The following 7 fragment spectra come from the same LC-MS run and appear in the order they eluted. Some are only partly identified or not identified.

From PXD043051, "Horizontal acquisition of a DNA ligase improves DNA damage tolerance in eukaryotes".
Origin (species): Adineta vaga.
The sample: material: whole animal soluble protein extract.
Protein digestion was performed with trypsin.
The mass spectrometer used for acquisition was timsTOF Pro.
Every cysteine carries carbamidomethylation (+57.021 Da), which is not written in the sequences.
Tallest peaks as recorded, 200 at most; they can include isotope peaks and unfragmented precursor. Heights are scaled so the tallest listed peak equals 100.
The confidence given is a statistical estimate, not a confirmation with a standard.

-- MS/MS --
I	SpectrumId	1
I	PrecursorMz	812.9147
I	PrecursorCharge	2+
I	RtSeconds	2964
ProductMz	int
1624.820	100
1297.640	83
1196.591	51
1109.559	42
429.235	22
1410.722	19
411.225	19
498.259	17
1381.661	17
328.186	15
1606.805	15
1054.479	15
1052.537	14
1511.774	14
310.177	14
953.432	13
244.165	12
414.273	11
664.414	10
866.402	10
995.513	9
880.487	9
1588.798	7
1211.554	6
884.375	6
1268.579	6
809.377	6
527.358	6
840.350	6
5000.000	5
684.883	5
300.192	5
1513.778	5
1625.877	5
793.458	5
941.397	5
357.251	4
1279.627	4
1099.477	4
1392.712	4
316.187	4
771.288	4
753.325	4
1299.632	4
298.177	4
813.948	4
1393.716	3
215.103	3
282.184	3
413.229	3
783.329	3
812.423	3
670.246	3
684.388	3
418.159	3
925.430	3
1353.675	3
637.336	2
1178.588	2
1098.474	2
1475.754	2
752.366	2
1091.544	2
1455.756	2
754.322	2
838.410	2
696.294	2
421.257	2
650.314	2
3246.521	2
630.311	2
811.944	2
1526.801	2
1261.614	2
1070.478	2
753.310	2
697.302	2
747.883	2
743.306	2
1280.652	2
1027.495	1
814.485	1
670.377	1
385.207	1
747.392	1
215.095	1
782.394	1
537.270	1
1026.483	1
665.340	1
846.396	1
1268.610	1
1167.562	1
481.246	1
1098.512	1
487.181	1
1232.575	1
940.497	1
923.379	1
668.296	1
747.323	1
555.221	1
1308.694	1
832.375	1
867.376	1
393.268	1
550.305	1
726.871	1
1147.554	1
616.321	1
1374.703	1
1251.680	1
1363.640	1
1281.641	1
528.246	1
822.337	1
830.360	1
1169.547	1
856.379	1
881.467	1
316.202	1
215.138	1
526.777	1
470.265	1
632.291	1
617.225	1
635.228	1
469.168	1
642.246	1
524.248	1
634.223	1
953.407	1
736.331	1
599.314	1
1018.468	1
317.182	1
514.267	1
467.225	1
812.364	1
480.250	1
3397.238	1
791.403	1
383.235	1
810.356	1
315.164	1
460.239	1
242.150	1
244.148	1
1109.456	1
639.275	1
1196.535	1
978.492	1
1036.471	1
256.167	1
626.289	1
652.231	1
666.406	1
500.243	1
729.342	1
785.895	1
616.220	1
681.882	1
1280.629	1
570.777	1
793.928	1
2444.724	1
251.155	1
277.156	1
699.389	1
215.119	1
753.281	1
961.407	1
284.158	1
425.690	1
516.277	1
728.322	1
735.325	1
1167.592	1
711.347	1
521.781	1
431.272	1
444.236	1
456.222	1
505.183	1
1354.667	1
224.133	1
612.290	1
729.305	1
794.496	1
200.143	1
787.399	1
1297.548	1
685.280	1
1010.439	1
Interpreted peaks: 244.17 [y2] | 357.25 [y3] | 414.27 [y4] | 527.36 [y5] | 664.41 [y6] | 793.46 [y7] | 1511.77 [y15] | 832.38 [b9] | 961.41 [b10] | 1098.47 [b11] | 1211.55 [b12] | 1268.58 [b13] | 1381.66 [b14] | 747.39 [y15-H2O(2+)] | 747.88 [y15-NH3(2+)] | 1363.64 [b14-H2O] | 1070.48 [a11] | 1353.68 [a14] | 1624.82 [p] | 1354.67 [a14 13C]
Leading candidate: [Acetyl]-ASITSGGDTEHLGIPK, highly likely, 90%
Bonds covered: 7 of 15

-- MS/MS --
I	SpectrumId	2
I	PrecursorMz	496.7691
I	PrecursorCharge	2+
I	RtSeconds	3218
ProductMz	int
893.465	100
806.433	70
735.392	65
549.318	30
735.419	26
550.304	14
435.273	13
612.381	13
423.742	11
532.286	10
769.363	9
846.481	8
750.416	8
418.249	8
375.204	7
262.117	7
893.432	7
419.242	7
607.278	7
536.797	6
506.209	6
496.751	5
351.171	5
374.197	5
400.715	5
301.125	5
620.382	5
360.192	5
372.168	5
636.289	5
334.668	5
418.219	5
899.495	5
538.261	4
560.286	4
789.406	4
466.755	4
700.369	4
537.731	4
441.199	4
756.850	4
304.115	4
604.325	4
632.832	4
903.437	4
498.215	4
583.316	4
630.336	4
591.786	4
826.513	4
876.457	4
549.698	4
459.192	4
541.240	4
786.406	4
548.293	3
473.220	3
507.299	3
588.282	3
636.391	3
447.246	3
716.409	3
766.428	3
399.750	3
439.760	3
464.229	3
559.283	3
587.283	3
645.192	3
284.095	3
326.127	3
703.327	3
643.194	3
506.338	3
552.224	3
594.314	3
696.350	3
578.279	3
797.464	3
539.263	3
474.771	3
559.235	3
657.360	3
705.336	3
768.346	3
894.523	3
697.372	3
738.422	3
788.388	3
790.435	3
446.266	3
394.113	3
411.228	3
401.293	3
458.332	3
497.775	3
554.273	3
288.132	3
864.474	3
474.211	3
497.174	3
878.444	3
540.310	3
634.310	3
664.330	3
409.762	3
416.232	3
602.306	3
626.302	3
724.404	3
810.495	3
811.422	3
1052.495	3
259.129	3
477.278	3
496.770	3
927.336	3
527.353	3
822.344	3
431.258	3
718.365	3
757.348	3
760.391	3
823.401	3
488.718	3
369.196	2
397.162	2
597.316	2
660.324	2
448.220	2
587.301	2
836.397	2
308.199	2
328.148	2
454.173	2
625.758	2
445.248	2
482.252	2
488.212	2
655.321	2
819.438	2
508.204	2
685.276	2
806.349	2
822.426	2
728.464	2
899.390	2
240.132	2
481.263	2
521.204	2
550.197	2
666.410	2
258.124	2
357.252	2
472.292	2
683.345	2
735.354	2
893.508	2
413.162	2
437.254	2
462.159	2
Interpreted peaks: 435.27 [y3] | 549.32 [y4] | 735.39 [y5] | 806.43 [y6] | 893.47 [y7] | 705.34 [b6] | 418.25 [y3-NH3] | 532.29 [y4-NH3] | 718.37 [y5-NH3] | 789.41 [y6-NH3] | 240.13 [b3-H2O] | 541.24 [b5-NH3] | 496.77 [p(2+)] | 258.12 [int. AW] | 262.12 [int. NF] | 372.17 [int. AWN] | 375.20 [int. NFI]
Leading candidate: VSAWNFIR, highly likely, 95%
Bonds covered: 6 of 7

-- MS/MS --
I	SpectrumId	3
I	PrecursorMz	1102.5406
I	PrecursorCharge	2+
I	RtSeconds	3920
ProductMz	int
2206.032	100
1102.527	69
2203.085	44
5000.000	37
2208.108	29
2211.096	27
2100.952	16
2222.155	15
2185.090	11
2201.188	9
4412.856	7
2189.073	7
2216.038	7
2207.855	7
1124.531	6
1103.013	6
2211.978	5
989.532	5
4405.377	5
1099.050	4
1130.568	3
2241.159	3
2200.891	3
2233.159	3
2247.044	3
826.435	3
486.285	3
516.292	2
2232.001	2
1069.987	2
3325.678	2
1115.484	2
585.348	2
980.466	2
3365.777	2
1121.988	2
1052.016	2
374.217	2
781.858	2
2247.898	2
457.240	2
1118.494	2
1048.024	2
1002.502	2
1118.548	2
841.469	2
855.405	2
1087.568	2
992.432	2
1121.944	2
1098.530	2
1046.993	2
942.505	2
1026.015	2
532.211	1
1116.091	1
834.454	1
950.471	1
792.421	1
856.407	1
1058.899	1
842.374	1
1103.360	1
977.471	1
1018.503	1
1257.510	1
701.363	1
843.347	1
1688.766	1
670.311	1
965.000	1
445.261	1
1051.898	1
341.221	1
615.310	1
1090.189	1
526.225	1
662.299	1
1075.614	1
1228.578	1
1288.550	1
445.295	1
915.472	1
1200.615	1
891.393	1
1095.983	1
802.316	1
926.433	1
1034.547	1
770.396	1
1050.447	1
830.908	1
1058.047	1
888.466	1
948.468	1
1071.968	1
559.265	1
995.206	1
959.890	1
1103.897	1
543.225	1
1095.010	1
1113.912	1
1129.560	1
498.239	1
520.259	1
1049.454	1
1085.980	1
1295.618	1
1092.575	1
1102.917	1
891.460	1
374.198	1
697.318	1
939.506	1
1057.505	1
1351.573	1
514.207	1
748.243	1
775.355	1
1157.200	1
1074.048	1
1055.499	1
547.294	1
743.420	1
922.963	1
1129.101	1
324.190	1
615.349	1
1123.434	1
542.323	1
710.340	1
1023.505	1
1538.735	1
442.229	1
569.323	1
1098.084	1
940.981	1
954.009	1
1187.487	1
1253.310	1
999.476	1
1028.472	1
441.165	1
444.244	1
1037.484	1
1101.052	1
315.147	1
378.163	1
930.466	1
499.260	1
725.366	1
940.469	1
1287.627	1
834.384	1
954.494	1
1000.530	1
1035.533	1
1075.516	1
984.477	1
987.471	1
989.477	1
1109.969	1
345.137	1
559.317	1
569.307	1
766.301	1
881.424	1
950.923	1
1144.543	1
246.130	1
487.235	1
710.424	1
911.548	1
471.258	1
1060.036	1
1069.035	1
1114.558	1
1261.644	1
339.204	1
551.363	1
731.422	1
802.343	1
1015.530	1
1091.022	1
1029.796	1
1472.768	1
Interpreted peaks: 374.22 [y3] | 516.29 [y5] | 743.42 [y7] | 1129.56 [y10] | 341.22 [b3] | 834.38 [b7] | 499.26 [y5-NH3] | 984.48 [y9-NH3] | 1037.48 [y18-NH3(2+)] | 324.19 [b3-NH3] | 471.26 [b4-NH3]
Leading candidate: LQVFADCLQQEEQVAAAQR, about even, 45%

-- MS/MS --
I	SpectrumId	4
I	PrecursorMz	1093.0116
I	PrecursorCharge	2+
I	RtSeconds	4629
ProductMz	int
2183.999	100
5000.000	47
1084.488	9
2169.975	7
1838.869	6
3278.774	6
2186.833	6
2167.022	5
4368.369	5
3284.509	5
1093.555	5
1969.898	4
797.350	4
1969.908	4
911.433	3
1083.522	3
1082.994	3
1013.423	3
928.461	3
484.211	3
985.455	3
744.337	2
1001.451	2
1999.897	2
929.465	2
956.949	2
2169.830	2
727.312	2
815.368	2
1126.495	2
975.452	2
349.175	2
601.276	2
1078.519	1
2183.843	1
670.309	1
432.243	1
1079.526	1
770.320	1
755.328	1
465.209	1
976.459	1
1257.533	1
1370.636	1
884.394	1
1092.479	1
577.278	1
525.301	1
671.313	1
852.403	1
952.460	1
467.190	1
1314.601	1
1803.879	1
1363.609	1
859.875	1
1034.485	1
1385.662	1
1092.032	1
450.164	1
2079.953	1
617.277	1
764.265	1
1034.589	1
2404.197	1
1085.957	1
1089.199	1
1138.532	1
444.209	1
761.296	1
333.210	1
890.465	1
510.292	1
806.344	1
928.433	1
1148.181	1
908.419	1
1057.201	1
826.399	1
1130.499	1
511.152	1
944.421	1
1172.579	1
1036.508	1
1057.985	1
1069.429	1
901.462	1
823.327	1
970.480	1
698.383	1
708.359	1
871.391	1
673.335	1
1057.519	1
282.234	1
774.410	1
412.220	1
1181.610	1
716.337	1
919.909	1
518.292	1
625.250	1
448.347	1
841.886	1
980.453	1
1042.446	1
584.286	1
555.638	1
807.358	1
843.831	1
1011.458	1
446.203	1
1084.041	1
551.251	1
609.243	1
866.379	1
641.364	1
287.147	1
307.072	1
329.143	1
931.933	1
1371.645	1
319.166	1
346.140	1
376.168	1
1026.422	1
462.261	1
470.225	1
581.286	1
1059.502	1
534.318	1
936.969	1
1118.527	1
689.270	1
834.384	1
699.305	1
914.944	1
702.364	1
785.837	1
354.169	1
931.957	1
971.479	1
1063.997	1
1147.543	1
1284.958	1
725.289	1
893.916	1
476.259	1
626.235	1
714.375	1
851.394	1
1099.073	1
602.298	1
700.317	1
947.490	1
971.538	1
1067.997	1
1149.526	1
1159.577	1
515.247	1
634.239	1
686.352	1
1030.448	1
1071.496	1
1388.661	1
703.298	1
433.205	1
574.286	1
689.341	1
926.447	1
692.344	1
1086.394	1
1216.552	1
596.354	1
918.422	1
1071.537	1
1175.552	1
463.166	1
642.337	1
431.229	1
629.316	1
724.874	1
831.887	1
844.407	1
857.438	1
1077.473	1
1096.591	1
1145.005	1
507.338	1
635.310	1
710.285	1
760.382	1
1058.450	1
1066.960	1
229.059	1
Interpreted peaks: 432.24 [y4] | 1257.53 [y10] | 1370.64 [y11] | 851.39 [y14(2+)] | 908.42 [y15(2+)] | 956.95 [y16(2+)] | 1969.91 [y17] | 985.46 [y17(2+)] | 484.21 [b5] | 744.34 [b7] | 815.37 [b8] | 928.46 [b9] | 467.19 [b5-NH3] | 727.31 [b7-NH3] | 797.35 [b8-H2O] | 911.43 [b9-NH3] | 1058.45 [b10-NH3] | 716.34 [a7] | 1084.49 [p-NH3(2+)] | 929.47 [b9 13C] | 1371.65 [y11 13C]
Leading candidate: TNGPNPYAIM[Oxidation]IEECFGLDK, highly likely, 90%
Bonds covered: 8 of 18

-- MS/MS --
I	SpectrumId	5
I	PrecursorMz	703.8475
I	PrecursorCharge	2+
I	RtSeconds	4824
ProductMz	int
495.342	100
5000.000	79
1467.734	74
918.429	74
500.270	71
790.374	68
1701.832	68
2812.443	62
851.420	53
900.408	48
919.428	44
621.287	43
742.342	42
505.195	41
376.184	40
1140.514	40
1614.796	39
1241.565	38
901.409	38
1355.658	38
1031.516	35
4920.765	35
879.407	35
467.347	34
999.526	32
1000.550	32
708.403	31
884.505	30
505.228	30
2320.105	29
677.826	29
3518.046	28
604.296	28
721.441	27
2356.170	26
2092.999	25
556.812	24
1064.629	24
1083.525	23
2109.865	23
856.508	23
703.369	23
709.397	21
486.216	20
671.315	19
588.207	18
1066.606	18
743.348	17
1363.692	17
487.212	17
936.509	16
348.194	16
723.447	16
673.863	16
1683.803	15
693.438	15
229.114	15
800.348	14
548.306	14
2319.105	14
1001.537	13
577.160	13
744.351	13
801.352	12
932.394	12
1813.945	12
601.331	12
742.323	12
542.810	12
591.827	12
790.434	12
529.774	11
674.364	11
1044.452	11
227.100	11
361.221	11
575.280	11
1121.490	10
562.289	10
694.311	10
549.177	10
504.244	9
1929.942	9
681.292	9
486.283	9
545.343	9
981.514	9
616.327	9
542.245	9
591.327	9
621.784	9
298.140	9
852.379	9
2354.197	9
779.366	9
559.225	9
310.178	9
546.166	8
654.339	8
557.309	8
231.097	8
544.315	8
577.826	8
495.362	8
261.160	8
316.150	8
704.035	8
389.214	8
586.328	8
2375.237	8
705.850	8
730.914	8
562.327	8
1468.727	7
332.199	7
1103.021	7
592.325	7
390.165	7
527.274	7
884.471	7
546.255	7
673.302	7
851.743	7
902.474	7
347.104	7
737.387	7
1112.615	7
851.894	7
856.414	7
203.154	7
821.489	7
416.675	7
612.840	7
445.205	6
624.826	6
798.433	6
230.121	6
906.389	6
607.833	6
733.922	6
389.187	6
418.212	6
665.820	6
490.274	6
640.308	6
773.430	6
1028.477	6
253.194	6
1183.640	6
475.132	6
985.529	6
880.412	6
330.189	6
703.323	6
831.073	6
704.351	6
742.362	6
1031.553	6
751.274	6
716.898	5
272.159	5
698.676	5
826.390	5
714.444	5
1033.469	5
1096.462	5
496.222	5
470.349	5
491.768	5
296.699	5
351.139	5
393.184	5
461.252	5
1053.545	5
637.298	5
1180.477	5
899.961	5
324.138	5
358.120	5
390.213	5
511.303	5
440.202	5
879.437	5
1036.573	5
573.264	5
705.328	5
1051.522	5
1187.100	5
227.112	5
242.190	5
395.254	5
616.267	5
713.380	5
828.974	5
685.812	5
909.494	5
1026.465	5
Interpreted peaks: 505.23 [y4] | 604.30 [y5] | 790.37 [y6] | 918.43 [y7] | 229.11 [b2] | 376.18 [b3] | 902.47 [b7] | 1031.52 [b8] | 487.21 [y4-H2O] | 900.41 [y7-H2O] | 884.47 [b7-H2O] | 348.19 [a3] | 901.41 [y7-H2O 13C] | 919.43 [y7 13C]
Leading candidate: DLFIQWVENDK, highly likely, 90%
Bonds covered: 7 of 10

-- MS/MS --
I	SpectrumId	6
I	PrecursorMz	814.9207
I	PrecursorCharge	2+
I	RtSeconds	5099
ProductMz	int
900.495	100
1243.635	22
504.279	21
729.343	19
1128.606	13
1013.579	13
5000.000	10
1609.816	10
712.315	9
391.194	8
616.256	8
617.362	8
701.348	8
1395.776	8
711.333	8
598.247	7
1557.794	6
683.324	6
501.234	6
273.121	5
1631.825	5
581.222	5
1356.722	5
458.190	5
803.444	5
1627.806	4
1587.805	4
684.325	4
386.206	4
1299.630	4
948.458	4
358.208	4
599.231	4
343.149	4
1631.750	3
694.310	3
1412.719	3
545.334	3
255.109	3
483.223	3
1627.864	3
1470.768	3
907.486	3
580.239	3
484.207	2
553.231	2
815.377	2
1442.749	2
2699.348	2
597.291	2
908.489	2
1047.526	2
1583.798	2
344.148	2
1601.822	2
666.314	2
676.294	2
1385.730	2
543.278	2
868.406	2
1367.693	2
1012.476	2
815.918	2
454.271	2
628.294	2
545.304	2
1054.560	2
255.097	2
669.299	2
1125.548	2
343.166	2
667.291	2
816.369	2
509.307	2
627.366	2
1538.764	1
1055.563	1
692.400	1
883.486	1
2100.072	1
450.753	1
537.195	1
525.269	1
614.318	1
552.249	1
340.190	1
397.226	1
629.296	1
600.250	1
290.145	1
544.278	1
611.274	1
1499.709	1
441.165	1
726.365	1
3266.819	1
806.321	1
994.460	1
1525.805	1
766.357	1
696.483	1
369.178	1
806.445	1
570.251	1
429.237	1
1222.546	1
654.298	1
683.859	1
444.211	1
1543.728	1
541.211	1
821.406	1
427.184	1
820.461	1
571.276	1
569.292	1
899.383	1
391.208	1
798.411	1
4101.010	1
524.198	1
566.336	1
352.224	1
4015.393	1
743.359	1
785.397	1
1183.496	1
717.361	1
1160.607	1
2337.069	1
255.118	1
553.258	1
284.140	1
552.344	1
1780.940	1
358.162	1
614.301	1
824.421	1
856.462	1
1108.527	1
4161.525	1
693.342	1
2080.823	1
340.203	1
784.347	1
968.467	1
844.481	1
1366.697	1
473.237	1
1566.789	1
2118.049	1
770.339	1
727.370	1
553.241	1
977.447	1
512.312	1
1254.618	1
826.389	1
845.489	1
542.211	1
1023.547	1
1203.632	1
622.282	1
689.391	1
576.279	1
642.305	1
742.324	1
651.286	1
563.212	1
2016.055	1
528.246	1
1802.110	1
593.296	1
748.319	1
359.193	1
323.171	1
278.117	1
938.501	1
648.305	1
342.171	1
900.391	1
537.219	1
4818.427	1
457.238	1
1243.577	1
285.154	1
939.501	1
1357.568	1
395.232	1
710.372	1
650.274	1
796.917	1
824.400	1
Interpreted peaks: 290.15 [y2] | 391.19 [y3] | 504.28 [y4] | 1128.61 [y9] | 1243.64 [y10] | 1356.72 [y11] | 1470.77 [y12] | 273.12 [b3] | 386.21 [b4] | 501.23 [b5] | 743.36 [b7] | 1125.55 [b10] | 255.11 [b3-H2O] | 369.18 [b4-NH3] | 483.22 [b5-H2O] | 484.21 [b5-NH3] | 1108.53 [b10-NH3] | 358.21 [a4] | 473.24 [a5] | 340.19 [int. ELP] | 358.16 [int. IDE] | 397.23 [int. LPW] | 429.24 [int. VLTD] | 444.21 [int. TNID]
Leading candidate: GTNIDELPWVLTDR, more likely than not, 75%
Apparently also in the isolation window: TLIDEFSQFGVIEK [z=2] - 545.33 [y5] | 692.40 [y6] | 820.46 [y7] | 907.49 [y8] | 1054.56 [y9]

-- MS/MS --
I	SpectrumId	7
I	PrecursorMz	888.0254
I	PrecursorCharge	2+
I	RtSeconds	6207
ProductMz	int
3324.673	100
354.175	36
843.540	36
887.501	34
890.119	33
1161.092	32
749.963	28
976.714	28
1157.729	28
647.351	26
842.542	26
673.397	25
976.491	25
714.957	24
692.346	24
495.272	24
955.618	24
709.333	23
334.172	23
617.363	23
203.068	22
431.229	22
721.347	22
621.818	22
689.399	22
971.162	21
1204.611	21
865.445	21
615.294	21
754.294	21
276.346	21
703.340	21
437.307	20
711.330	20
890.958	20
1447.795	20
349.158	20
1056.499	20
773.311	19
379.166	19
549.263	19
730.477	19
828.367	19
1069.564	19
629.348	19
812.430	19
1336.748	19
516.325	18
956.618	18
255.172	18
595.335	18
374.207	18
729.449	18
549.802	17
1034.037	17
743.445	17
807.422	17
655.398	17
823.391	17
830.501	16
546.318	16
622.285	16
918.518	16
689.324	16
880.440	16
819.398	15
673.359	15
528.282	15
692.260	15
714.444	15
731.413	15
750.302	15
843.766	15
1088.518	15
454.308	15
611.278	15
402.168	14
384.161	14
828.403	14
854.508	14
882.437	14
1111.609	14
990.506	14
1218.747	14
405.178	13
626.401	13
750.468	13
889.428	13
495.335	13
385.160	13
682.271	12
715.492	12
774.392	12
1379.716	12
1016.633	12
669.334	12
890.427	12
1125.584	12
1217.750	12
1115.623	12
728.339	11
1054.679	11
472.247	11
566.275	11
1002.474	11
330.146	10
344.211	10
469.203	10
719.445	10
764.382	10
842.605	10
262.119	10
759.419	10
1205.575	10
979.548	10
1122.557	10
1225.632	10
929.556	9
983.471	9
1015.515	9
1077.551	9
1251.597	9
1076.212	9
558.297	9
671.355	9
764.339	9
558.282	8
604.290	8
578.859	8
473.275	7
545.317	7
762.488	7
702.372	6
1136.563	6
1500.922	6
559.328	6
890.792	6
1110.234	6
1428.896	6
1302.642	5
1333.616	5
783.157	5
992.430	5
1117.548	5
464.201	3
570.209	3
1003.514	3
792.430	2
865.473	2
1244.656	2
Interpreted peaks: 729.45 [y6] | 842.54 [y7] | 955.62 [y8] | 1054.68 [y9] | 1217.75 [y10] | 714.44 [y12(2+)] | 749.96 [y13(2+)] | 558.30 [b5] | 721.35 [b6] | 330.15 [b3-H2O] | 703.34 [b6-H2O] | 750.47 [y13(2+) 13C] | 956.62 [y8 13C] | 1218.75 [y10 13C]
Leading candidate: EFAPIYVIILNILEK, highly likely, 90%
Bonds covered: 7 of 14